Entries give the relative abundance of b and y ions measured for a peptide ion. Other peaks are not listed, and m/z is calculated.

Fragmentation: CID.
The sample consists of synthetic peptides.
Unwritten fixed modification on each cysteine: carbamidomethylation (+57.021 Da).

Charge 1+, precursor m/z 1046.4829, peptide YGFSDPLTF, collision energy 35
[477.271, 48.0%] <y4>
[570.219, 15.0%] <b5>
[592.298, 5.0%] <y5>
[667.272, 1.0%] <b6>
[679.330, 6.0%] <y6>
[780.356, 48.0%] <b7>
[826.398, 4.0%] <y7>
[881.404, 100.0%] <b8>
[883.420, 1.0%] <y8>

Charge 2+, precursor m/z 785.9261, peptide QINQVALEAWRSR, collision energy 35
[262.151, 10.0%] <y2>
[356.193, 10.0%] <b3>
[544.304, 10.0%] <y9++>
[608.333, 20.0%] <y10++>
[654.357, 10.0%] <b6>
[665.355, 40.0%] <y11++>
[675.369, 80.0%] <y5>
[698.870, 10.0%] <b12++>
[721.897, 20.0%] <y12++>
[767.441, 100.0%] <b7>
[988.532, 30.0%] <y8>
[1309.701, 10.0%] <b11>
[1396.733, 20.0%] <b12>

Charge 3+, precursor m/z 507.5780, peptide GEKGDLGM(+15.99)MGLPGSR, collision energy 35
[187.071, 1.0%] <b2>
[208.616, 16.0%] <y4++>
[265.158, 2.0%] <y5++>
[315.166, 1.0%] <b3>
[319.172, 5.0%] <y3>
[359.189, 6.0%] <y7++>
[402.681, 11.0%] <b8++>
[416.225, 100.0%] <y4>
[432.707, 5.0%] <y8++>
[461.218, 3.0%] <y9++>
[468.202, 24.0%] <b9++>
[487.215, 6.0%] <b5>
[496.712, 11.0%] <b10++>
[529.309, 9.0%] <y5>
[553.254, 91.0%] <b11++>
[586.331, 30.0%] <y6>
[600.299, 3.0%] <b6>
[601.781, 2.0%] <b12++>
[603.784, 2.0%] <y12++>
[630.292, 1.0%] <b13++>
[657.320, 3.0%] <b7>
[667.831, 3.0%] <y13++>
[717.371, 14.0%] <y7>
[804.356, 7.0%] <b8>
[992.418, 2.0%] <b10>
[1105.502, 6.0%] <b11>

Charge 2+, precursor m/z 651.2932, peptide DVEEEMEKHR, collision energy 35
[215.103, 10.0%] <b2>
[312.178, 72.0%] <y2>
[344.145, 9.0%] <b3>
[350.682, 3.0%] <y5++>
[415.203, 12.0%] <y6++>
[440.273, 54.0%] <y3>
[473.188, 11.0%] <b4>
[479.724, 78.0%] <y7++>
[544.245, 66.0%] <y8++>
[564.237, 4.0%] <b9++>
[569.315, 39.0%] <y4>
[593.780, 100.0%] <y9++>
[602.230, 20.0%] <b5>
[700.356, 52.0%] <y5>
[733.271, 17.0%] <b6>
[829.398, 60.0%] <y6>
[862.313, 35.0%] <b7>
[958.441, 42.0%] <y7>
[990.408, 5.0%] <b8>
[1087.484, 24.0%] <y8>
[1127.467, 7.0%] <b9>

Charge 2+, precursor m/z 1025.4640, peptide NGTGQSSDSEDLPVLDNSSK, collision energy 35
[321.177, 2.0%] <y3>
[435.220, 6.0%] <y4>
[458.199, 2.0%] <b5>
[550.247, 12.0%] <y5>
[663.331, 21.0%] <y6>
[747.290, 5.0%] <b8>
[762.399, 2.0%] <y7>
[859.452, 100.0%] <y8>
[860.897, 30.0%] <y16++>
[889.408, 15.0%] <y17++>
[939.932, 3.0%] <y18++>
[963.365, 3.0%] <b10>
[968.443, 5.0%] <y19++>
[972.536, 19.0%] <y9>
[1078.392, 10.0%] <b11>
[1087.563, 15.0%] <y10>
[1191.476, 21.0%] <b12>
[1216.606, 6.0%] <y11>
[1303.638, 12.0%] <y12>
[1387.597, 9.0%] <b14>
[1418.665, 7.0%] <y13>
[1500.681, 7.0%] <b15>
[1505.697, 9.0%] <y14>
[1592.729, 11.0%] <y15>
[1615.708, 4.0%] <b16>
[1729.751, 2.0%] <b17>
[1777.809, 2.0%] <y17>

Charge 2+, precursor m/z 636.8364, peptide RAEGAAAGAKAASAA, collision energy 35
[228.146, 2.0%] <b2>
[248.124, 2.0%] <y3>
[342.675, 2.0%] <b8++>
[359.198, 1.0%] <y9++>
[378.193, 2.0%] <b9++>
[390.198, 3.0%] <y5>
[414.210, 1.0%] <b4>
[430.235, 3.0%] <y11++>
[442.241, 11.0%] <b10++>
[458.746, 1.0%] <y12++>
[477.759, 60.0%] <b11++>
[485.247, 9.0%] <b5>
[513.278, 67.0%] <b12++>
[518.293, 12.0%] <y6>
[523.267, 1.0%] <y13++>
[556.284, 51.0%] <b6>
[558.786, 7.0%] <y14++>
[589.330, 4.0%] <y7>
[592.313, 62.0%] <b14++>
[627.321, 52.0%] <b7>
[646.352, 4.0%] <y8>
[684.342, 22.0%] <b8>
[717.389, 6.0%] <y9>
[755.379, 100.0%] <b9>
[788.426, 1.0%] <y10>
[883.474, 51.0%] <b10>
[954.512, 13.0%] <b11>
[1025.549, 7.0%] <b12>
[1045.527, 5.0%] <y13>

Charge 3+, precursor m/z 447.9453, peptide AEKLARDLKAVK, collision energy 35
[147.113, 3.0%] <y1>
[201.087, 9.0%] <b2>
[246.181, 2.0%] <y2>
[279.702, 11.0%] <y5++>
[317.218, 6.0%] <y3>
[329.182, 3.0%] <b3>
[335.206, 7.0%] <b6++>
[337.216, 2.0%] <y6++>
[392.719, 13.0%] <b7++>
[442.266, 97.0%] <b4>
[507.327, 36.0%] <y9++>
[513.303, 16.0%] <b5>
[548.827, 27.0%] <b10++>
[558.397, 11.0%] <y5>
[571.374, 100.0%] <y10++>
[598.362, 62.0%] <b11++>
[635.896, 9.0%] <y11++>
[669.404, 2.0%] <b6>
[673.424, 2.0%] <y6>
[784.431, 8.0%] <b7>
[897.515, 3.0%] <b8>

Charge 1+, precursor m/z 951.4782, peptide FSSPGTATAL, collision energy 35
[476.214, 2.0%] <b5>
[533.293, 1.0%] <y6>
[577.262, 3.0%] <b6>
[630.346, 100.0%] <y7>
[648.299, 9.0%] <b7>
[717.378, 30.0%] <y8>
[749.346, 9.0%] <b8>
[820.384, 35.0%] <b9>

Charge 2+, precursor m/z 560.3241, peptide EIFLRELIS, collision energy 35
[219.134, 7.0%] <y2>
[243.134, 4.0%] <b2>
[390.202, 1.0%] <b3>
[439.261, 3.0%] <y7++>
[451.261, 17.0%] <b7++>
[461.261, 1.0%] <y4>
[495.803, 1.0%] <y8++>
[503.286, 4.0%] <b4>
[507.803, 100.0%] <b8++>
[617.362, 4.0%] <y5>
[659.388, 3.0%] <b5>
[730.446, 4.0%] <y6>
[788.430, 2.0%] <b6>
[877.514, 10.0%] <y7>
[901.514, 25.0%] <b7>
[1014.598, 4.0%] <b8>

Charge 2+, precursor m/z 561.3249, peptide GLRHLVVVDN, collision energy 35
[171.113, 4.7%] <b2>
[248.088, 7.0%] <y2>
[289.182, 1.2%] <b5++>
[327.214, 7.0%] <b3>
[338.716, 19.8%] <b6++>
[347.156, 14.0%] <y3>
[388.250, 60.4%] <b7++>
[398.222, 5.8%] <y7++>
[437.785, 100.0%] <b8++>
[446.225, 24.4%] <y4>
[464.273, 10.5%] <b4>
[476.272, 8.1%] <y8++>
[495.298, 91.8%] <b9++>
[532.814, 34.9%] <y9++>
[545.293, 33.7%] <y5>
[577.357, 18.6%] <b5>
[658.377, 12.8%] <y6>
[676.425, 90.7%] <b6>
[775.494, 72.1%] <b7>
[795.436, 3.5%] <y7>
[874.562, 19.8%] <b8>
[951.537, 1.2%] <y8>
[989.589, 2.3%] <b9>

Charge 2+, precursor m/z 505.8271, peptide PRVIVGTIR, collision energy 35
[175.119, 37.5%] <y1>
[254.161, 37.5%] <b2>
[288.203, 8.3%] <y2>
[353.230, 12.5%] <b3>
[362.229, 4.2%] <b7++>
[389.251, 6.2%] <y3>
[446.272, 20.8%] <y4>
[457.301, 22.9%] <y8++>
[466.314, 16.7%] <b4>
[545.341, 29.2%] <y5>
[565.382, 16.7%] <b5>
[622.404, 8.3%] <b6>
[658.425, 33.3%] <y6>
[723.451, 25.0%] <b7>
[757.493, 100.0%] <y7>
[836.535, 47.9%] <b8>